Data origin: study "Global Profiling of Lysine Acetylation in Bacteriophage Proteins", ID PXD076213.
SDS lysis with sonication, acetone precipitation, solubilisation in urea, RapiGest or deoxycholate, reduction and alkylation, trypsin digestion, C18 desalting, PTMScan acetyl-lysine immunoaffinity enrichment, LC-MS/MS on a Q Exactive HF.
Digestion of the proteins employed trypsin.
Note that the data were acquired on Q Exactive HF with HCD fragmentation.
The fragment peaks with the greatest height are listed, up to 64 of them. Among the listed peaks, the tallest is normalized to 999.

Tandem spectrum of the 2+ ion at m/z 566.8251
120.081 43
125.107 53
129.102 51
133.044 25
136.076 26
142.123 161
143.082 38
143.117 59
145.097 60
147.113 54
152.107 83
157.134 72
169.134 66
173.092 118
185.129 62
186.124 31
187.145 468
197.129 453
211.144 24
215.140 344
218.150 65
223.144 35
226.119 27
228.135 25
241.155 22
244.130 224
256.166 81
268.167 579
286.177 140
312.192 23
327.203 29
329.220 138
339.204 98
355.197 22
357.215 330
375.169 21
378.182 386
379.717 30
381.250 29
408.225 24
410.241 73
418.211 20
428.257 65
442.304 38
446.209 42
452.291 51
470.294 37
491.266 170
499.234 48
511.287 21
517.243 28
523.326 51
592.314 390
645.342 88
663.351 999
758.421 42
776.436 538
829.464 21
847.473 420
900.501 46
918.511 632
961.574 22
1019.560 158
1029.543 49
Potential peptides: {"LTAAIATIC[+57.0215]AK": 0.99}
Modifications: carbamidomethylation on C9
Formula: C49H89N13O15S
Precursor error: +3.1 ppm
Backbone bonds with an ion: 10 of 10
Cleavage: one end was not made by the enzyme
Stretches of unproven order: none
Fragment assignments:
120.081 43 none
125.107 53 none
129.102 51 y1-H2O
133.044 25 C(cam) immonium
136.076 26 none
142.123 161 none
143.082 38 internal AA
143.117 59 none
145.097 60 internal TA-CO
147.113 54 y1
152.107 83 none
157.134 72 internal AI-CO
169.134 66 none
173.092 118 internal TA
185.129 62 internal AI
186.124 31 none
187.145 468 a2
197.129 453 b2-H2O
211.144 24 none
215.140 344 b2
218.150 65 y2
223.144 35 none
226.119 27 internal TAA-H2O
228.135 25 none
241.155 22 none
244.130 224 internal TAA
256.166 81 internal AAI
268.167 579 b3-H2O
286.177 140 b3
312.192 23 none
327.203 29 internal AAIA
329.220 138 a4
339.204 98 b4-H2O
355.197 22 none
357.215 330 b4
375.169 21 internal TIC[+57.0215]
378.182 386 y3
379.717 30 y7-H2O^2+
381.250 29 none
408.225 24 none
410.241 73 none
418.211 20 none
428.257 65 none
442.304 38 a5
446.209 42 internal ATIC[+57.0215]
452.291 51 b5-H2O
470.294 37 b5
491.266 170 y4
499.234 48 none
511.287 21 none
517.243 28 none
523.326 51 b6-H2O
592.314 390 y5
645.342 88 y6-H2O
663.351 999 y6
758.421 42 y7-H2O
776.436 538 y7
829.464 21 y8-H2O
847.473 420 y8
900.501 46 y9-H2O
918.511 632 y9
961.574 22 none
1019.560 158 y10
1029.543 49 none